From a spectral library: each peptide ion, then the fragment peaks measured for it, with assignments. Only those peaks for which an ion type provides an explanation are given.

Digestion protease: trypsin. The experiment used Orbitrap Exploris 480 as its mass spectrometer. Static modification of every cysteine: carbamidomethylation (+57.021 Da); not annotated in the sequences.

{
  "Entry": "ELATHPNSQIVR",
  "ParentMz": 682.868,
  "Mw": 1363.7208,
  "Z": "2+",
  "moz": [110.071, 112.087, 175.119, 211.120, 215.139, 221.105, 225.123, 239.115, 243.134, 292.139, 296.162, 310.150, 314.170, 397.207, 407.231, 524.284, 534.267, 552.276, 561.806, 602.367, 716.403, 796.440, 813.457, 932.504, 950.515, 1051.565, 1122.602],
  "y": [17, 1, 6, 2, 6, 1, 1, 2, 3, 1, 1, 2, 2, 2, 2, 5, 10, 4, 3, 2, 3, 2, 100, 6, 25, 12, 8],
  "label": ["H immonium", "R-NH3 immonium", "y1+", "int TH-CO", "a2+", "int TH-H2O", "b2-H2O+", "int TH", "b2+", "int ATH-H2O", "b3-H2O+", "int ATH", "b3+", "b4-H2O+", "y7++", "a5+", "b5-H2O+", "b5+", "y10++", "y5+", "y6+", "y7-NH3+", "y7+", "y8-H2O+", "y8+", "y9+", "y10+"]
}
Assignment confidence: 99%